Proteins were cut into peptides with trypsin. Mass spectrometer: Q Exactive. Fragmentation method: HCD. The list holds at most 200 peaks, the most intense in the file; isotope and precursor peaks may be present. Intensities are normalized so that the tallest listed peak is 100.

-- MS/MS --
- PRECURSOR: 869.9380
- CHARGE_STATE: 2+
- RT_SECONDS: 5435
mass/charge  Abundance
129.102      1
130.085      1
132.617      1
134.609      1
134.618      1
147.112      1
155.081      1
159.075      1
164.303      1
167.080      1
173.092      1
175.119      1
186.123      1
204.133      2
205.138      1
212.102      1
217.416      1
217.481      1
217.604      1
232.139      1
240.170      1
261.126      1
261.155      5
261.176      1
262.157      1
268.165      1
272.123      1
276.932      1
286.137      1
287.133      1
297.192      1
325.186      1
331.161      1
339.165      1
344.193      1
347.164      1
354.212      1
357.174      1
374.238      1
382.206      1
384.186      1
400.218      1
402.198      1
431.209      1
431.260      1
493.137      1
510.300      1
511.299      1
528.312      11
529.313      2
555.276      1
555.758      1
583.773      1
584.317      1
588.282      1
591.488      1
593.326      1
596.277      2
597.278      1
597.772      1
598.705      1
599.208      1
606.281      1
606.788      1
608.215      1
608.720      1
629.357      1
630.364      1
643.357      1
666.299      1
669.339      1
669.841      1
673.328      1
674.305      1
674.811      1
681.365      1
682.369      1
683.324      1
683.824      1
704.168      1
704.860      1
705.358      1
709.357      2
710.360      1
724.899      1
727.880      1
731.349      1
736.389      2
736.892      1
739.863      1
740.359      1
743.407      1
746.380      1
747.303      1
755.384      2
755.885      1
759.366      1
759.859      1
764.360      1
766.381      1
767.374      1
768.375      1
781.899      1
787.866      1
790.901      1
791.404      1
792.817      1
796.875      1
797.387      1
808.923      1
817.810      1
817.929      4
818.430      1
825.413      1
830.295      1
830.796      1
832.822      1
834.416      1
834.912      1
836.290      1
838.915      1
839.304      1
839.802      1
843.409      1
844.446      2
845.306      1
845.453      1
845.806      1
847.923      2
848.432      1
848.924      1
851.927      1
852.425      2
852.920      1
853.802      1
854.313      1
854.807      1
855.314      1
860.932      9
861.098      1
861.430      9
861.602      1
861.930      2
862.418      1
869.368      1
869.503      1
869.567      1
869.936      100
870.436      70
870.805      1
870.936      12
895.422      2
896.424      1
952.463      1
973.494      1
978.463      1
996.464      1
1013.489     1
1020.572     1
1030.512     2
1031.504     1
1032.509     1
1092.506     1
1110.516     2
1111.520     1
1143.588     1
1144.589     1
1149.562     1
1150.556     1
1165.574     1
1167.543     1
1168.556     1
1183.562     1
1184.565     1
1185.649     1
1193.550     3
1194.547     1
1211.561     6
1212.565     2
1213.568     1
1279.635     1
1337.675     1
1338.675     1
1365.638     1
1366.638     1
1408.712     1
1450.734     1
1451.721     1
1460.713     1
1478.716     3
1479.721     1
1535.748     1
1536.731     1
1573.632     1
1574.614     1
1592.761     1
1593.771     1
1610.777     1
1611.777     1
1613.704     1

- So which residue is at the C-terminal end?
  That is lysine (K).

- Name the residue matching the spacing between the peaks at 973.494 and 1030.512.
  That is a gap of 57.018, so it matches glycine (G) (residue mass 57.021).

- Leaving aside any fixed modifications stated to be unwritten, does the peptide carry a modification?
  Affirmative: carbamidomethylation on H6.

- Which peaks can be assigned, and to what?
    147.112 y1 +K
  204.133 y2 +G
  261.155 y3 +G
  374.238 y4 +L
  431.260 y5 +G
  528.312 y6 +P
  629.357 y7 +T
  743.407 y8 +N
  844.446 y9 +T
  973.494 y10 +E
  1030.512 y11 +G
  1143.588 y12 +I
  1337.675 y13 +H(cam)
  669.339 y13²⁺
  1408.712 y14 +A
  704.860 y14²⁺
  755.384 y15²⁺ +T
  790.901 y16²⁺ +A
  834.416 y17²⁺ +S
  159.075 b2 +AS
  331.161 b4 +AT
  402.198 b5 +A
  596.277 b6 +H(cam)
  709.357 b7 +I
  766.381 b8 +G
  895.422 b9 +E
  996.464 b10 +T
  1110.516 b11 +N
  555.758 b11²⁺
  1211.561 b12 +T
  606.281 b12²⁺
  1365.638 b14 +PG
  683.324 b14²⁺
  1478.716 b15 +L
  739.863 b15²⁺
  1535.748 b16 +G
  1592.761 b17 +G
  796.875 b17²⁺
  129.102 y1-H2O
  130.085 y1-NH3
  186.123 y2-H2O
  1013.489 y11-NH3
  746.380 y15-H2O²⁺
  781.899 y16-H2O²⁺
  825.413 y17-H2O²⁺
  212.102 b3-H2O
  384.186 b5-H2O
  978.463 b10-H2O
  1092.506 b11-H2O
  1193.550 b12-H2O
  597.772 b12-NH3²⁺
  1460.713 b15-H2O
  731.349 b15-NH3²⁺
  759.366 b16-H2O²⁺
  759.859 b16-NH3²⁺
  681.365 a7
  1183.562 a12
  860.932 parent-H2O²⁺
  869.936 parent²⁺
  155.081 PG internal
  173.092 AT internal
  268.165 PGL internal
  325.186 PGLG internal
  382.206 PGLGG internal
  205.138 y2 iso1
  262.157 y3 iso1
  529.313 y6 iso1
  597.278 b6 iso1
  606.788 b12²⁺ iso1
  630.364 y7 iso1
  669.841 y13²⁺ iso1
  682.369 a7 iso1
  683.824 b14²⁺ iso1
  705.358 y14²⁺ iso1
  710.360 b7 iso1
  740.359 b15²⁺ iso1
  755.885 y15²⁺ iso1
  791.404 y16²⁺ iso1
  834.912 y17²⁺ iso1
  845.453 y9 iso1
  861.430 parent-H2O²⁺ iso1
  861.930 parent-H2O²⁺ iso2
  870.436 parent²⁺ iso1
  870.936 parent²⁺ iso2
  896.424 b9 iso1
  1111.520 b11 iso1
  1144.589 y12 iso1
  1184.565 a12 iso1
  1194.547 b12-H2O iso1
  1212.565 b12 iso1
  1213.568 b12 iso2
  1338.675 y13 iso1
  1366.638 b14 iso1
  1479.721 b15 iso1
  1593.771 b17 iso1

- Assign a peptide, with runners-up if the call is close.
  ASATAH(cam)IGETNTPGLGGK [high, 90%]